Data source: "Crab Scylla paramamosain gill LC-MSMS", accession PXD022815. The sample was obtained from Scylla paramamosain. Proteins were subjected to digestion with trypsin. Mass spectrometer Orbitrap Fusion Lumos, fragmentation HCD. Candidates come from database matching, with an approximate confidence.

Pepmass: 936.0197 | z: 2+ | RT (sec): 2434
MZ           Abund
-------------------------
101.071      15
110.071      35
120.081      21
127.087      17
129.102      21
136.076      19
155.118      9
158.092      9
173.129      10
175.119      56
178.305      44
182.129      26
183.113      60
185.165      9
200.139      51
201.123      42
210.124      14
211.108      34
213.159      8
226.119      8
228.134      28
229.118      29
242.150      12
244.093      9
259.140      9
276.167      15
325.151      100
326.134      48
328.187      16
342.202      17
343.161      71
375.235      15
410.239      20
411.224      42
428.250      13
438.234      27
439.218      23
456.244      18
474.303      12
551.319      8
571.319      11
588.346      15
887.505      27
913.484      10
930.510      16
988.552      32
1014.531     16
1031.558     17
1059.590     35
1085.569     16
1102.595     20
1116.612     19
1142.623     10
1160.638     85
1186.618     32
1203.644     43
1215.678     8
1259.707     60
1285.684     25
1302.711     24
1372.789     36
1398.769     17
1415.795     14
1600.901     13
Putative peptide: QVDILVTATGNK[Carbamyl]NVVTR
Est. probability: 0.85
Mods: carbamylation on K12 | Chemical formula: C79H139N25O27 | Calculated monoisotopic mass: 1870.0272 Da | Share of listed intensity explained: 63% | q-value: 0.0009 | Source protein: Adenosylhomocysteinase (O3P69_002437, A0AAW0UKG0) | Position in protein: 498-514 | Residues whose order the peaks leave open: Q1-V2, G10-K12
Annotation:
| m/z | ion |
|---|---|
| 101.07 | a1 |
| 158.09 | y1-NH3 |
| 173.13 | int(VT-CO) |
| 175.12 | y1 |
| 183.11 | int(VT-H2O) |
| 185.17 | int(LV-CO) |
| 200.14 | a2 |
| 201.12 | int(VT) |
| 210.12 | b2-H2O |
| 211.11 | b2-NH3 |
| 213.16 | int(LV) |
| 228.13 | b2 |
| 229.12 | int(DI) |
| 259.14 | y2-NH3 |
| 276.17 | y2 |
| 325.15 | b3-H2O |
| 326.13 | b3-NH3 |
| 328.19 | int(VDI) |
| 342.20 | int(DIL) |
| 343.16 | b3 |
| 375.24 | y3 |
| 428.25 | a4 |
| 438.23 | b4-H2O |
| 439.22 | b4-NH3 |
| 456.24 | b4 |
| 474.30 | y4 |
| 551.32 | b5-H2O |
| 571.32 | y5-NH3 |
| 588.35 | y5 |
| 913.48 | y8-NH3 |
| 930.51 | y8 |
| 1014.53 | y9-NH3 |
| 1031.56 | y9 |
| 1085.57 | y10-NH3 |
| 1102.60 | y10 |
| 1186.62 | y11-NH3 |
| 1203.64 | y11 |
| 1285.68 | y12-NH3 |
| 1302.71 | y12 |
| 1398.77 | y13-NH3 |
| 1415.80 | y13 |